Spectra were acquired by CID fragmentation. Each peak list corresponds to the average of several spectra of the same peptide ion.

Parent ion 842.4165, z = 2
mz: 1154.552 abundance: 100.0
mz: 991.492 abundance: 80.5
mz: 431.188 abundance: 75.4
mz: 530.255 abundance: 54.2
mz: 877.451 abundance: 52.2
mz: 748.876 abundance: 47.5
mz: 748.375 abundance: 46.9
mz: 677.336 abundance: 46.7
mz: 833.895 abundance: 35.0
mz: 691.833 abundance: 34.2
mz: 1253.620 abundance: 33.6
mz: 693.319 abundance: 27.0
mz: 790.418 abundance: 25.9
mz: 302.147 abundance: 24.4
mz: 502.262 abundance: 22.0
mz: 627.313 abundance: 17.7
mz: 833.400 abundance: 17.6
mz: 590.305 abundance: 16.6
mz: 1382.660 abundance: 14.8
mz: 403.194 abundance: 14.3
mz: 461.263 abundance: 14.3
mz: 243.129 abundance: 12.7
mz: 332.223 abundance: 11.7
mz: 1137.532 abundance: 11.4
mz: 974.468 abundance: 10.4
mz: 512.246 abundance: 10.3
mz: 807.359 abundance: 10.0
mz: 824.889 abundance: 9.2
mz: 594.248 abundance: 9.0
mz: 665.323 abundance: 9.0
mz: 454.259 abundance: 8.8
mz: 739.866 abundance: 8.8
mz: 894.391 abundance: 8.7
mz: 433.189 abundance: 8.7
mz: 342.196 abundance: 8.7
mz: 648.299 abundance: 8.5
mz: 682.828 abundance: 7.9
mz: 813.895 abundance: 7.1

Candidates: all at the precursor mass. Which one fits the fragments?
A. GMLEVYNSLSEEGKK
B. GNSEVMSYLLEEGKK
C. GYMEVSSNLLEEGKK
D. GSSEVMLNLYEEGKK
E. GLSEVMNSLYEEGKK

Option A: GMLEVYNSLSEEGKK.

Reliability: confident
Explained peaks:
* 243.129 = int(LE)
* 302.147 = b3
* 332.223 = y3
* 342.196 = int(LEV)
* 403.194 = a4
* 431.188 = b4
* 461.263 = y4
* 502.262 = a5
* 512.246 = b5-18
* 530.255 = b5
* 590.305 = y5
* 627.313 = y11(2+)
* 665.323 = a6
* 677.336 = y6
* 682.828 = y12-18(2+)
* 691.833 = y12(2+)
* 693.319 = b6
* 739.866 = y13-17(2+)
* 748.375 = y13(2+)
* 748.876 = y13(2+) isotope
* 790.418 = y7
* 807.359 = b7
* 813.895 = y14(2+)
* 833.400 = parent-18(2+)
* 833.895 = parent-17(2+)
* 877.451 = y8
* 894.391 = b8
* 974.468 = y9-17
* 991.492 = y9
* 1137.532 = y10-17
* 1154.552 = y10
* 1253.620 = y11
* 1382.660 = y12